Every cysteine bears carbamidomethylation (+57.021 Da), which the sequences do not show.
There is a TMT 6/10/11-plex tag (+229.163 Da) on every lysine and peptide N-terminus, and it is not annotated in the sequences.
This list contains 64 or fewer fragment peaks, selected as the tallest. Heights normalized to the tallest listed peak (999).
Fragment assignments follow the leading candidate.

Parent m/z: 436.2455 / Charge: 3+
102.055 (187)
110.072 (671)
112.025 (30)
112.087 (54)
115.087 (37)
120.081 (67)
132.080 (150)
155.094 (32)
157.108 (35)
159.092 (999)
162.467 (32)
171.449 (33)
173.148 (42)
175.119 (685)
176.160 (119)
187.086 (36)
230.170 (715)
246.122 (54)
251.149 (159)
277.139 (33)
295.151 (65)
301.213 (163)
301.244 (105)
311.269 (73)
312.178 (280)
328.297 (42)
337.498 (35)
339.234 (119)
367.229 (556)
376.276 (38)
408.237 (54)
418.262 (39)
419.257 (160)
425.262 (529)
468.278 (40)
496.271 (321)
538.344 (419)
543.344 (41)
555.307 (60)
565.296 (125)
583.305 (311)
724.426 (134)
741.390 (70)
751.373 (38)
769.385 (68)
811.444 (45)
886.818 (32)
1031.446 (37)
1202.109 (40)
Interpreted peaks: 102.06 (immonium E), 110.07 (immonium H), 112.09 (immonium R-NH3), 157.11 (y1-H2O), 159.09 (immonium W), 175.12 (y1), 230.17 (cleaved tag), 251.15 (internal LH), 295.15 (y2-NH3), 312.18 (y2), 339.23 (a1), 367.23 (b1), 408.24 (y3-NH3), 425.26 (y3), 468.28 (a2), 496.27 (b2), 538.34 (y4), 555.31 (a3), 565.30 (b3-H2O), 583.31 (b3), 724.43 (y5), 741.39 (a4), 751.37 (b4-H2O), 769.39 (b4)
Sequence: HESWLLHR
Conf.: confident
Modifications: only the fixed ones | Molecular formula: C57[13C]4H92N17[15N]O14 | Backbone bonds with an ion: 7 of 7 | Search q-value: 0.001 | Protein match: Deoxycytidine kinase (DCK, P27707) | Residues: 212-219 | Taxon: Homo sapiens | Precursor neutral mass: 1305.715 Da | Stretches of unproven order: none

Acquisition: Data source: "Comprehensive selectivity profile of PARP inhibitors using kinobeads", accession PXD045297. organism=Homo sapiens. Experimental condition: material: lysate mix of HEK293, K-562, HepG2 cells and placenta; method: kinobeads pull-down, TMT labelled. The peptides result from digestion with trypsin.